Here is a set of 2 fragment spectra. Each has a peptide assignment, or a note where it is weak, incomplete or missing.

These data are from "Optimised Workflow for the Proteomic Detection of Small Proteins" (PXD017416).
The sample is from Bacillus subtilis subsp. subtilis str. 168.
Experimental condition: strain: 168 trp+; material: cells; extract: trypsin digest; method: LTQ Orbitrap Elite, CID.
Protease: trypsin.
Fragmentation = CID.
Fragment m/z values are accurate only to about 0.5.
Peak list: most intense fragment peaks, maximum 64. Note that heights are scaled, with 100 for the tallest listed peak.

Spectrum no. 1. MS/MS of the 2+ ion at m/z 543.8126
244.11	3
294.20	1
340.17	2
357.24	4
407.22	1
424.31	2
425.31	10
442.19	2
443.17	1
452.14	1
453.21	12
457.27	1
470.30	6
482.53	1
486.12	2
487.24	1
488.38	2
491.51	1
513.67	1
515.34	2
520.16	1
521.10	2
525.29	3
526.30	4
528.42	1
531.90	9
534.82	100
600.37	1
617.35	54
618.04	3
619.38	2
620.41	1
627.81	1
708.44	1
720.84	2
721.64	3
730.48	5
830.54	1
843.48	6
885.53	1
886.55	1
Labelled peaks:
ion	m/z
y5+	617.35
b4+	470.30
b3-NH3+	340.17
b4-NH3+	453.21
parent-H2O++	534.82
Call: QDLIPYLPK
P(correct): 98%
Precursor error: -1.3 ppm | Protein match: Probable glycine dehydrogenase (decarboxylating) subunit 2 (gcvPB, P54377) | Residues: 293-301 | Order not fixed by the main ion series: Q1-I4, P5-K9

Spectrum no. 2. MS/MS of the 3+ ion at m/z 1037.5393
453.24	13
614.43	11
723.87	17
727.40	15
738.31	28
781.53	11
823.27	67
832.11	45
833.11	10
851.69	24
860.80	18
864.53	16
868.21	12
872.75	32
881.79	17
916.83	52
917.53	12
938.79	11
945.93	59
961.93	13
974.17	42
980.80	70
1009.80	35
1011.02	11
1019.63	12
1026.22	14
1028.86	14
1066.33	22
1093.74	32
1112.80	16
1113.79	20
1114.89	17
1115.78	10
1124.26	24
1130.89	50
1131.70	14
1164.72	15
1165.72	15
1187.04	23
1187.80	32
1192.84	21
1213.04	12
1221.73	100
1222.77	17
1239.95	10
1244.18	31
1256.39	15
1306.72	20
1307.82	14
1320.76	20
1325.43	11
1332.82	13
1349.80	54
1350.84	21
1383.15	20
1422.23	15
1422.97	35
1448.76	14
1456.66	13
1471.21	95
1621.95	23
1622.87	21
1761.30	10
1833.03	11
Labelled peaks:
ion	m/z
y6+	738.31
y7+ +L	851.69
y8+ +E	980.80
y9+ +L	1093.74
y10+ +A	1164.72
y11+ +G	1221.73
y12+ +Q	1349.80
y13+ +V	1448.76
y20++	1124.26
y21++ +H	1192.84
y26++	1422.23
y27++ +P	1471.21
b6+	614.43
b7+ +I	727.40
b8+ +H	864.53
b13++	723.87
b14++ +D	781.53
b15++ +T	832.11
b16++ +V	881.79
b17++ +Q	945.93
b18++ +G	974.17
b19++ +A	1009.80
b20++ +L	1066.33
b21++ +E	1130.89
b22++ +L	1187.04
b24++ +LY	1325.43
b25++ +D	1383.15
y12-NH3+	1332.82
b15-H2O++	823.27
b16-H2O++	872.75
y11+ M+1	1222.77
y12+ M+1	1350.84
Call: (cam)-IPGFAAIHPLQDEDTVQGALELLYDLSK
P(correct): 45%